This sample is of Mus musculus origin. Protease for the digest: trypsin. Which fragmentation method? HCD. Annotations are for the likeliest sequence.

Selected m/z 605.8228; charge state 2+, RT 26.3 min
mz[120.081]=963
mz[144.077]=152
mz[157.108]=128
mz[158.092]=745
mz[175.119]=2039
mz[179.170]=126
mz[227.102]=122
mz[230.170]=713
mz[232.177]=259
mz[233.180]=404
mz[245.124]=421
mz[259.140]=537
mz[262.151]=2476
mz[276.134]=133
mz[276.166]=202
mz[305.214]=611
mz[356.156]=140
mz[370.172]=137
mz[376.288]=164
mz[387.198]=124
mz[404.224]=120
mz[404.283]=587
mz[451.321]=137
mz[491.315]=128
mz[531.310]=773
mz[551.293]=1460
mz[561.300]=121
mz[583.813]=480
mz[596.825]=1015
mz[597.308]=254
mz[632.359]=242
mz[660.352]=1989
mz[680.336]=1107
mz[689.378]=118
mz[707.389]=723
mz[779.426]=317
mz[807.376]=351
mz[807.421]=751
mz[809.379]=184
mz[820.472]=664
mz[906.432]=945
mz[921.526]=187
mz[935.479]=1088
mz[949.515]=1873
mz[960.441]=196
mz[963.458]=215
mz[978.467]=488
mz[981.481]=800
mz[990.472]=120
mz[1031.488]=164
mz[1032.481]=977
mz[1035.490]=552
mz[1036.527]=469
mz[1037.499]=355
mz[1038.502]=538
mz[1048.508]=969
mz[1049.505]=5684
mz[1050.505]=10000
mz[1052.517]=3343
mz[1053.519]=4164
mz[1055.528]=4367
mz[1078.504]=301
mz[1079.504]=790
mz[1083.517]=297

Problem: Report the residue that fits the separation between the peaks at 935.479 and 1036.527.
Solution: With a residue mass of 101.048, threonine (T) matches the gap of 101.048.

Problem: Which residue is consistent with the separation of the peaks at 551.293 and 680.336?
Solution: gap=129.043; residue=glutamate (E); residue mass=129.043

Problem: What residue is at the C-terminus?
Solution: Arginine, written R.

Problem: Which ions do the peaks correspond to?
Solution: y1 +R = 175.119, y2 +T = 276.166, y3 +Q = 404.224, y4 +F = 551.293, y5 +E = 680.336, y6 +E = 809.379, b2 +[+304.2071]-PE = 531.310, b3 +E = 660.352, b4 +F = 807.421, b5 +Q = 935.479, b6 +T = 1036.527, y1-H2O = 157.108, y1-NH3 = 158.092, y2-NH3 = 259.140, y3-NH3 = 387.198, a3 = 632.359, a4 = 779.426, prec-NH3++ = 597.308, immonium F = 120.081, whole tag = 305.214

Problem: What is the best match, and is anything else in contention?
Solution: [+304.2071]-PEEFQTR (99%)